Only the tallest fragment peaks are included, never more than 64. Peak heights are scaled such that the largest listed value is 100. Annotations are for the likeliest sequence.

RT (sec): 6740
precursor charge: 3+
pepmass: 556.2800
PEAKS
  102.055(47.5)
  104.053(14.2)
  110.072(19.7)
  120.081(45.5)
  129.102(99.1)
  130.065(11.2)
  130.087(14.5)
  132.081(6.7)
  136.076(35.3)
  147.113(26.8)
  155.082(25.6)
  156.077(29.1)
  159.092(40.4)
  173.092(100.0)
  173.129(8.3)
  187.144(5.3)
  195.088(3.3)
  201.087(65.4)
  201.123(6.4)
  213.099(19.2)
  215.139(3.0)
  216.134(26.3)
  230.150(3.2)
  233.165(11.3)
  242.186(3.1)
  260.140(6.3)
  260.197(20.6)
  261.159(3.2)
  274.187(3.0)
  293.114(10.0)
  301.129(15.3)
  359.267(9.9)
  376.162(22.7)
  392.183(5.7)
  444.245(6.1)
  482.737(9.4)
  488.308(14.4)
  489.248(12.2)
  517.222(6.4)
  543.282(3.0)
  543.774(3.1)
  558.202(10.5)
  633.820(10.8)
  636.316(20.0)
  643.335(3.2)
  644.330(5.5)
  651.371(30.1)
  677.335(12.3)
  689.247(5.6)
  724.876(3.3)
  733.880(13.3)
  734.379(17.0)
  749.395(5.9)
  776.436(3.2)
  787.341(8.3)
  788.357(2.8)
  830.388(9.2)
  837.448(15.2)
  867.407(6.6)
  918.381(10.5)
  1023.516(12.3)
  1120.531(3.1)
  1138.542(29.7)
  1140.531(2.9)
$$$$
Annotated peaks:
| m/z | ion |
|---|---|
| 147.113 | y1 +K |
| 260.197 | y2 +L |
| 359.267 | y3 +V |
| 488.308 | y4 +E |
| 651.371 | y5 +Y |
| 837.448 | y6 +W |
| 1023.516 | y8 +GE |
| 1138.542 | y9 +N(+0.98) |
| 633.820 | y10^2 +K |
| 677.335 | y11^2 +S |
| 733.880 | y12^2 +L |
| 201.087 | b2 +AE |
| 644.330 | b6 |
| 830.388 | b8 +GE |
| 129.102 | y1-H2O |
| 130.087 | y1-NH3 |
| 242.186 | y2-H2O |
| 1120.531 | y9-H2O |
| 724.876 | y12-H2O^2 |
| 173.092 | a2 |
| 173.129 | internal-LS-CO |
| 201.123 | internal-LS |
| 216.134 | internal-SK |
| 293.114 | internal-YE |
| 392.183 | internal-YEV |
| 444.245 | internal-LSKN(+0.98) |
| 102.055 | imm E |
| 136.076 | imm Y |
| 159.092 | imm W |
| 734.379 | y12^2 isotope |
Leading candidate: AELSKN(+0.98)GEWYEVLK - 0.90
Modifications: deamidation on N6
Monoisotopic mass: 1665.8250 Da
Explained intensity: 66%
Cleavages seen: 11 of 13
Protein match: HEAT repeat-containing protein 1 (HEATR1, Q9H583)
Taxon: Homo sapiens

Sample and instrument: Origin (species): Homo sapiens. The sample: strain: MCF7; material: cell line. The proteins had been digested by trypsin. The peptide ions were fragmented by HCD.